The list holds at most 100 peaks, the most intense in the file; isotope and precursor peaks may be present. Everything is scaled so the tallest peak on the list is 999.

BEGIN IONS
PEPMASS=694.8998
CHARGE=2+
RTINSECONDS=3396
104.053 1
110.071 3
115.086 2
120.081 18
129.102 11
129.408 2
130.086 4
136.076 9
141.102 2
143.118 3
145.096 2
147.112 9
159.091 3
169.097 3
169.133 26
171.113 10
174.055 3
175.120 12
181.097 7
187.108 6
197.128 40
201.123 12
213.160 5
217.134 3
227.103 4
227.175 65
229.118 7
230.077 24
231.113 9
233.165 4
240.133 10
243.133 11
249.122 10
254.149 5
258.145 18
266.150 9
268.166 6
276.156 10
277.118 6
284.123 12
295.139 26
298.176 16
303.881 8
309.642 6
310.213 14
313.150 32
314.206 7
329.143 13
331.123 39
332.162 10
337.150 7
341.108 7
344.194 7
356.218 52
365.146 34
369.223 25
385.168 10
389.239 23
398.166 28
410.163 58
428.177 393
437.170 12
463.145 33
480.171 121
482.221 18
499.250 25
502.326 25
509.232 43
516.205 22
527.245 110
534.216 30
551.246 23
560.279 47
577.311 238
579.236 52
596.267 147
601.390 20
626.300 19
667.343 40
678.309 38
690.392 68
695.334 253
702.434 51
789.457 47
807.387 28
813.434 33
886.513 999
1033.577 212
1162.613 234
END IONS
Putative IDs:
* LLEFPVIPSFAR: almost certain
Mods: none
Chemical formula: C68H105N15O16
Matched intensity: 51%
Backbone bonds with an ion: 7 of 11
From protein: Exonuclease domain-containing protein (PPAR00522_LOCUS16732, A0A7S0YR66)
Observed mass: 1387.785 Da
Residues the ladder does not order: P8-A11
Interpreted peaks:
  120.081 imm F
  169.133 internal PV-CO
  175.120 y1
  197.128 internal PV
  213.160 internal VI
  227.175 b2
  243.133 internal LE
  249.122 internal EF-CO
  277.118 internal EF
  298.176 internal IPS
  310.213 internal PVI
  332.162 internal PSF
  344.194 internal FPV
  356.218 b3
  560.279 y5-NH3
  577.311 y5
  690.392 y6
  789.457 y7
  886.513 y8
  1033.577 y9
  1162.613 y10

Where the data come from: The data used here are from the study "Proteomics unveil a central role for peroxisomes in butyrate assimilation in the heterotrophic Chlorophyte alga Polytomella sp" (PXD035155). Sample: Polytomella sp. SAG 198.80. Sample conditions: strain: SAG 198.80; material: cells; medium: HBP medium with butyrate (1 gC/L); time: exponential growth phase. Digestion protease: trypsin. Acquisition was done on Q Exactive HF.